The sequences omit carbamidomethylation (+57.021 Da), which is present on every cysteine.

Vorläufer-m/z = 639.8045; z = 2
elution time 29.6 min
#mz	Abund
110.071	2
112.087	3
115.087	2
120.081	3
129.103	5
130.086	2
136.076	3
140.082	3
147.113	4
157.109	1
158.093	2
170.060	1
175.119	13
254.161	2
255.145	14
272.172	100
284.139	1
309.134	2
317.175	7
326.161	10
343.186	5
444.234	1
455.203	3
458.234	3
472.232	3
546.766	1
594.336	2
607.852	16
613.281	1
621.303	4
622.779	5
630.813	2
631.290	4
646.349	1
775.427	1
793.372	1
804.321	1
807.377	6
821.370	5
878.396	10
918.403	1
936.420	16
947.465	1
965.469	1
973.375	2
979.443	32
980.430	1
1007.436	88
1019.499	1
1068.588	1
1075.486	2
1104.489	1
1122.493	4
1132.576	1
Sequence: WREWYGEPR, 99%
PTMs: none
Elemental formula: C60H79N17O15
Intensity explained: 82%
Bonds covered: 8 of 8
Species: Sordaria macrospora
Precursor neutral mass: 1277.594 Da
Order not fixed by the main ion series: none
Annotation:
m/z 112.087: immonium R-NH3
m/z 136.076: immonium Y
m/z 157.109: y1-H2O
m/z 158.093: y1-NH3
m/z 175.119: y1
m/z 254.161: y2-H2O
m/z 255.145: y2-NH3
m/z 272.172: y2
m/z 326.161: b2-NH3
m/z 343.186: b2
m/z 444.234: a3
m/z 455.203: b3-NH3
m/z 458.234: y4
m/z 472.232: b3
m/z 546.766: y8++
m/z 621.303: y5
m/z 631.290: parent-NH3++
m/z 793.372: a5
m/z 807.377: y6
m/z 821.370: b5
m/z 878.396: b6
m/z 918.403: y7-H2O
m/z 936.420: y7
m/z 979.443: a7
m/z 1007.436: b7
m/z 1075.486: y8-NH3
m/z 1104.489: b8

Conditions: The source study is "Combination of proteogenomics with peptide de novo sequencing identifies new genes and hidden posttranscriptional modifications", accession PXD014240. Source species: Sordaria macrospora. Recorded for this sample: strain: R19027 (wild type); genotype: wild type; genome: PRJNA391581; material: mycelium; time: 7 days; medium: BMM liquid medium; method: trypsin digestion, pH 8. The digestion used trypsin.